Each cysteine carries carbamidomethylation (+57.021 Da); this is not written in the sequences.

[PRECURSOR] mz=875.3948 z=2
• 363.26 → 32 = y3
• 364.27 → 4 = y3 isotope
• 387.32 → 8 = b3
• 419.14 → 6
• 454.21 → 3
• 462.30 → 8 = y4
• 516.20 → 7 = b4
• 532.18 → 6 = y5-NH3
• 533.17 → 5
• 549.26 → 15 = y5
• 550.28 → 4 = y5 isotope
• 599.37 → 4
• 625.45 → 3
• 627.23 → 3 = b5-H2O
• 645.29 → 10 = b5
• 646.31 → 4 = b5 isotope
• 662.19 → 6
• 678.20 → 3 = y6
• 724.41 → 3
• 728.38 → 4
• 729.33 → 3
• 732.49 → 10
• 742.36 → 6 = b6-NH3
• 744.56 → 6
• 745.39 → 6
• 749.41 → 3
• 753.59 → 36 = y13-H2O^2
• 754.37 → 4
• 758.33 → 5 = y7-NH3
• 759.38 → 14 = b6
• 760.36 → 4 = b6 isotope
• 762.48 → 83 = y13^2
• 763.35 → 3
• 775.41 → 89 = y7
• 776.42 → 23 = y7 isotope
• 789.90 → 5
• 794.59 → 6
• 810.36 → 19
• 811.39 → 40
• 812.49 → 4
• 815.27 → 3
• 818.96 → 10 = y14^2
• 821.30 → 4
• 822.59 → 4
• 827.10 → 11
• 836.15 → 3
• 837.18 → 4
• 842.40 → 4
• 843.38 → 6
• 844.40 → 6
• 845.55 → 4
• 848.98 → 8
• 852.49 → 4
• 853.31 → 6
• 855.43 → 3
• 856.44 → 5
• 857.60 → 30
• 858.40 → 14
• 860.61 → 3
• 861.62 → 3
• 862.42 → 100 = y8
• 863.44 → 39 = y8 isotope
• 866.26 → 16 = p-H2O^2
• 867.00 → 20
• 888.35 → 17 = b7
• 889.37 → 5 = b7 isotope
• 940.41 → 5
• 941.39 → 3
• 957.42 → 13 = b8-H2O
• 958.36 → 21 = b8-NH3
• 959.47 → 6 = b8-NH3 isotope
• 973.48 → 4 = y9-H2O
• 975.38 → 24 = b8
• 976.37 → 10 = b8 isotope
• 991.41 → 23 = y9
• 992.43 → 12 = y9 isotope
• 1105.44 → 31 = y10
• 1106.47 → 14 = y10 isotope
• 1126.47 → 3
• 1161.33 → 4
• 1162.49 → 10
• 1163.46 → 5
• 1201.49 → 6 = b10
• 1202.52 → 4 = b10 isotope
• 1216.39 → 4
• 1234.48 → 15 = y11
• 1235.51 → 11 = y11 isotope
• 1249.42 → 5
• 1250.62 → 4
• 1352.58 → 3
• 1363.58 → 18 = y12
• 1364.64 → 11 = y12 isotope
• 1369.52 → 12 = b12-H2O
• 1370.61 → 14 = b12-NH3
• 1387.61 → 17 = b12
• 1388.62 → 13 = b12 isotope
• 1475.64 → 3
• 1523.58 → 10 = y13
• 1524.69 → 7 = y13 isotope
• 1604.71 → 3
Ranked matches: {"ILCEENESPESVSEK": 0.99}
Mass error: -1.4 ppm
Bond coverage: 12 of 14
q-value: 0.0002

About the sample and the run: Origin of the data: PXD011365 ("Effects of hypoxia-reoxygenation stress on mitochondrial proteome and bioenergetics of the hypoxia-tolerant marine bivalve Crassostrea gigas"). Organism of origin: Magallana gigas. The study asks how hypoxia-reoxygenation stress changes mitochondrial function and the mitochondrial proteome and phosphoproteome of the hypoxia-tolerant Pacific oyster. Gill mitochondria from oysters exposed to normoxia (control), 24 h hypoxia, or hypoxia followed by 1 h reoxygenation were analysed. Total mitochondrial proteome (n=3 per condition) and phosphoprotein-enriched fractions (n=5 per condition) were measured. The sample: material: gill mitochondria; extract: phosphoprotein-enriched mitochondrial proteins. Digestion protease: trypsin. The fragment scans are low resolution (about ±0.5 m/z).